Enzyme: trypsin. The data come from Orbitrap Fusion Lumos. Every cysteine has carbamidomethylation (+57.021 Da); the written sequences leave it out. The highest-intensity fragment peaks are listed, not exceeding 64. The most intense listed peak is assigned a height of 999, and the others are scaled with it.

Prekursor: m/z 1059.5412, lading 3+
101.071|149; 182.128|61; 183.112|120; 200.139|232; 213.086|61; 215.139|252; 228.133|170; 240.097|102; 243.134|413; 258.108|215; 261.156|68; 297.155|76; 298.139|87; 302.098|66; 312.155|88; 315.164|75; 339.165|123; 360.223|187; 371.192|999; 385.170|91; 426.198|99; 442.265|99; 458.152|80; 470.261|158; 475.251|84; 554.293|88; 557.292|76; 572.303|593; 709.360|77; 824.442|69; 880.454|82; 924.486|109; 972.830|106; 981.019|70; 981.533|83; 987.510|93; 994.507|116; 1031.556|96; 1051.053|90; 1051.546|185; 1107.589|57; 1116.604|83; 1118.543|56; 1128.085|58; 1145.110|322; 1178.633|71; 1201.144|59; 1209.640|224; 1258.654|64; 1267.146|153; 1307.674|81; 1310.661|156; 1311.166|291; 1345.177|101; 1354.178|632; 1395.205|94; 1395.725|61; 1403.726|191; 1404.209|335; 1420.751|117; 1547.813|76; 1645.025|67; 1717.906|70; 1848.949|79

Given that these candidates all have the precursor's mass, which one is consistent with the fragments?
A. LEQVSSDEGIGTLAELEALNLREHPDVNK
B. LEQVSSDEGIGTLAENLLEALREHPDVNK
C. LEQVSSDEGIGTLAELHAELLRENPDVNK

Candidate B.

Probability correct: 99%
Peak annotations: b(3) = 371.192, y(25)^2 = 1354.178, y(5) = 572.303, b(2) = 243.134, y(21)^2 = 1145.110, y(24)^2 13C = 1311.166, a(2) = 215.139, internal QV-28 = 200.139, y(22)^2 = 1209.640, internal EQ = 258.108, y(26)^2 = 1403.726, y(3) = 360.223, y(19)-17^2 = 1051.546, internal QV = 228.133, b(4) = 470.261, y(24)^2 = 1310.661, y(23)^2 = 1267.146, immonium Q = 101.071, y(12) = 1420.751, y(8) = 994.507, y(16)^2 = 924.486, internal EQ-18 = 240.097, y(25)-18^2 = 1345.177, a(4) = 442.265, internal PDVN = 426.198, y(18)^2 = 1031.556, y(26)-17^2 = 1395.205, y(19)-18^2 = 1051.053, internal PDV = 312.155, y(9)^2 = 554.293, y(4) = 475.251, y(20)^2 = 1116.604, y(15)-17^2 = 880.454, y(11) = 1307.674, y(6) = 709.360, internal QVS-18 = 297.155, b(5) = 557.292, internal QVS = 315.164, y(10) = 1178.633, y(17)^2 = 981.019, y(14)^2 = 824.442, y(2) = 261.156, internal DEG = 302.098, internal PD = 213.086, y(9) = 1107.589